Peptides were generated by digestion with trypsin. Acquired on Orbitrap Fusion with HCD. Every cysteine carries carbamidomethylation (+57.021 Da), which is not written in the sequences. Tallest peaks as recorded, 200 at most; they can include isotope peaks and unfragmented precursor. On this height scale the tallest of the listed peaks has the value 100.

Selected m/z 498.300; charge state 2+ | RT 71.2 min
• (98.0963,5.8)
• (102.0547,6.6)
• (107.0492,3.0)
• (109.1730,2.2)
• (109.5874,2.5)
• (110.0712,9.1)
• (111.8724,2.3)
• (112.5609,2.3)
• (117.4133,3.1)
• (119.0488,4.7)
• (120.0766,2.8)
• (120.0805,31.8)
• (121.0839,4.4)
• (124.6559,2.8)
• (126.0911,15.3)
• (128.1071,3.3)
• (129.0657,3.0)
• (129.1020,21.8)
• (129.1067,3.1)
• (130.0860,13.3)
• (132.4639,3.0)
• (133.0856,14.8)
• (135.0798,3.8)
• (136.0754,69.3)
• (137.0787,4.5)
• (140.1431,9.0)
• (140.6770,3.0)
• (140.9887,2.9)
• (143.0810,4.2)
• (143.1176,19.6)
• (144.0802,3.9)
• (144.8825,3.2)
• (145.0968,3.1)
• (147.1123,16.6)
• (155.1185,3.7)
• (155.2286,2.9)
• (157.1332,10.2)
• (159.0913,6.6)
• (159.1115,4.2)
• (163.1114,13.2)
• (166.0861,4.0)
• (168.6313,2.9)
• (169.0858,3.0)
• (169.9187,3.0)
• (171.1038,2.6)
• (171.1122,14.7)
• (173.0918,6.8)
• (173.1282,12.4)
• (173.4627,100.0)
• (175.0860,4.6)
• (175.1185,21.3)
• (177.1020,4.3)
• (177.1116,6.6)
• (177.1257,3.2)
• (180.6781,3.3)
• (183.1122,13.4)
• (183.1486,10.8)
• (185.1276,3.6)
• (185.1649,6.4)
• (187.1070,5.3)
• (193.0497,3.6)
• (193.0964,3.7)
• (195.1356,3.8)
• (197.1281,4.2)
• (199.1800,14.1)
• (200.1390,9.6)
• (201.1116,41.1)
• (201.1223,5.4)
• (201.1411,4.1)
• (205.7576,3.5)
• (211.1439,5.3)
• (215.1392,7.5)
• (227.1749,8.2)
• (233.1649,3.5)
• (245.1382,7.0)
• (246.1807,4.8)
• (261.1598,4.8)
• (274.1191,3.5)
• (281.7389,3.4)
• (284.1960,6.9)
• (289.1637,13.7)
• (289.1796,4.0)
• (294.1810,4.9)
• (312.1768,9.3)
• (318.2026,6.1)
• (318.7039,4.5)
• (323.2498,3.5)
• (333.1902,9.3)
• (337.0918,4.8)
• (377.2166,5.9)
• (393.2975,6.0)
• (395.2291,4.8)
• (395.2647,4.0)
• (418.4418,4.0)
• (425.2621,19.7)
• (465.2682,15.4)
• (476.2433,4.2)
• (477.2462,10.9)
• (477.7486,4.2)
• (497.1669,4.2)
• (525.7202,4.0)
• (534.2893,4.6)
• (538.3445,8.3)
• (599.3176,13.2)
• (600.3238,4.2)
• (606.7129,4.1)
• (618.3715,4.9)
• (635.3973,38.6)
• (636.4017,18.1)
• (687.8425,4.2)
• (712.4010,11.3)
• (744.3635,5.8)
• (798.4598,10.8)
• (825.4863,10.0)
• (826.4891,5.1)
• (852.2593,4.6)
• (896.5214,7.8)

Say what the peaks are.
y(1)	147.1123
y(2)	294.1810
y(3)	395.2291
y(5)	599.3176
y(6)	712.4010
y(7)	825.4863
y(8)	896.5214
b(2)	171.1122
b(3)	284.1960
y(1)-H2O	129.1020
y(1)-NH3	130.0860
y(3)-H2O	377.2166
a(2)	143.1176
immonium F	120.0805
immonium F 13C	121.0839
y(5) 13C	600.3238
y(7) 13C	826.4891

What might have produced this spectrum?
VAILGFTFK [near certain]

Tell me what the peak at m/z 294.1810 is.
The ion at m/z 294.1810 is y(2), corresponding to the last 2 residues (FK), charge 1+.

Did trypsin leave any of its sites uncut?
No.

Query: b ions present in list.
b2 and b3.

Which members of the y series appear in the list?
y1, y2, y3, y5, y6, y7 and y8.